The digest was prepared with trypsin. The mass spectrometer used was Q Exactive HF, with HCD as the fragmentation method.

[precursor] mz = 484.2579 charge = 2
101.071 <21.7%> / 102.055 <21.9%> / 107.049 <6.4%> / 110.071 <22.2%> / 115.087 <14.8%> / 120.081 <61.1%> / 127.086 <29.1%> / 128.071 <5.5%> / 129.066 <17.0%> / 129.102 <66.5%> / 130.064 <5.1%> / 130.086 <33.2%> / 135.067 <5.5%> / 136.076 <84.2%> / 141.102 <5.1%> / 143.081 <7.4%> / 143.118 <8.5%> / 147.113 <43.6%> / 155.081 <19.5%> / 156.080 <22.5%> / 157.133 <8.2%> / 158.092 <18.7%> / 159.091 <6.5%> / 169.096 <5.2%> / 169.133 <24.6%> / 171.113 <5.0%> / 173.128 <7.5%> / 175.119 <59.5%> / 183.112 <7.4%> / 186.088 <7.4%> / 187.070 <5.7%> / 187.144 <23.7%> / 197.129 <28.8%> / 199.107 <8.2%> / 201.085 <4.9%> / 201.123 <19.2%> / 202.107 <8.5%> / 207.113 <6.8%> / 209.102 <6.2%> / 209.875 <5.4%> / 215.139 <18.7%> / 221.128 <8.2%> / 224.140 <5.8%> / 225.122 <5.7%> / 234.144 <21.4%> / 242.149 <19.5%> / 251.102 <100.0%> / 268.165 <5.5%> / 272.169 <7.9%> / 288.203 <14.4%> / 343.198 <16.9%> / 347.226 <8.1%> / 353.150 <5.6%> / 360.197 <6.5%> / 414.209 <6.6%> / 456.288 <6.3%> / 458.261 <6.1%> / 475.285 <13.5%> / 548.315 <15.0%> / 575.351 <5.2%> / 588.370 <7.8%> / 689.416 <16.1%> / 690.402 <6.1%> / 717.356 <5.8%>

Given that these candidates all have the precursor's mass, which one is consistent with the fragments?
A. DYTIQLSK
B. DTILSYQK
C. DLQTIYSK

Choice A (DYTIQLSK). Count the b and y ions that match: 6 for A, 1 for B and 2 for C.

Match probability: 99%
Annotation: 147.11 y(1); 234.14 y(2); 347.23 y(3); 475.29 y(4); 588.37 y(5); 689.42 y(6); 129.10 y(1)-H2O; 130.09 y(1)-NH3; 458.26 y(4)-NH3; 251.10 a(2); 343.20 TIQ internal; 101.07 imm Q; 136.08 imm Y